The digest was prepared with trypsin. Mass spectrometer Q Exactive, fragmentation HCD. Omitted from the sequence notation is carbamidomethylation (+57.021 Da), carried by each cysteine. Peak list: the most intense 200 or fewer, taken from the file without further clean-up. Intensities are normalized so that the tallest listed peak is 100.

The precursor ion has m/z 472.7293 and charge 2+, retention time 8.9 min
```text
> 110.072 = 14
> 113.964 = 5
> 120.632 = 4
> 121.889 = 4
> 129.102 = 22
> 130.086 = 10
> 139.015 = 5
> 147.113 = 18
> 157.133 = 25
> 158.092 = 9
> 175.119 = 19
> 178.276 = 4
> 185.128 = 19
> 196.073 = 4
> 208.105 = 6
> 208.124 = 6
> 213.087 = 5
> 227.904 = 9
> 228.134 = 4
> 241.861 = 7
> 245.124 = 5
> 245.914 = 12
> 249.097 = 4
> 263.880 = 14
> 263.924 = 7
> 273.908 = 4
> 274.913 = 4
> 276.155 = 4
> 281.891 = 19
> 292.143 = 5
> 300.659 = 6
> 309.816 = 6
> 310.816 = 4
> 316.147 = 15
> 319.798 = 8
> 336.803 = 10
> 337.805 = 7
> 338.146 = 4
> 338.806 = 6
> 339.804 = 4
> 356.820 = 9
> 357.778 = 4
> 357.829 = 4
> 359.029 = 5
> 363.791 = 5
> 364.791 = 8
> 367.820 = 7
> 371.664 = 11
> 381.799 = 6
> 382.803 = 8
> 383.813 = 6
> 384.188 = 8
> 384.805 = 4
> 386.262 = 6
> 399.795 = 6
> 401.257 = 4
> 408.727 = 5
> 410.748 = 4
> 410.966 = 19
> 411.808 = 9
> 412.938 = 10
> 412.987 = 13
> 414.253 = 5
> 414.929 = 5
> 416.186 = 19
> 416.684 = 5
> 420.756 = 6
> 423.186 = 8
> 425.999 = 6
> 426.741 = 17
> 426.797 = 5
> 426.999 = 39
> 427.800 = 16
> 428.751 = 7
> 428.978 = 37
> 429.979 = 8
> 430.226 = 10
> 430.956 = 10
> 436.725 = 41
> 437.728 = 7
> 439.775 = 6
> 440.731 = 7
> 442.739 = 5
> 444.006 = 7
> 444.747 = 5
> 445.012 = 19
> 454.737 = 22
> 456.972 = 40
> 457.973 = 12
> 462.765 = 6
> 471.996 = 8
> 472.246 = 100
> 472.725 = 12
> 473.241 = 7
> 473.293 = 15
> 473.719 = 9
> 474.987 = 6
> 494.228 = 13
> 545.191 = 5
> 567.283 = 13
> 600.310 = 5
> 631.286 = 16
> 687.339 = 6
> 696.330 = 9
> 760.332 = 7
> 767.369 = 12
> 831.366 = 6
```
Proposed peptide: LAEHAM[Oxidation]EK - confident
Calculated monoisotopic mass: 943.4433 Da; Error: +0.8 ppm; Bonds covered: 7 of 7; Order not fixed by the main ion series: none
Fragment annotation:
110.07  imm. H
129.10  y1-18
130.09  y1-17
147.11  y1
157.13  a2
185.13  b2
276.16  y2
316.15  y5^2
371.66  y6-18^2
384.19  y7-64^2
416.19  y7^2
416.68  y7^2 isotope
423.19  y3
430.23  y4-64
440.73  p-64^2
472.73  p^2
494.23  y4
631.29  y5
696.33  y6-64
760.33  y6
767.37  y7-64
831.37  y7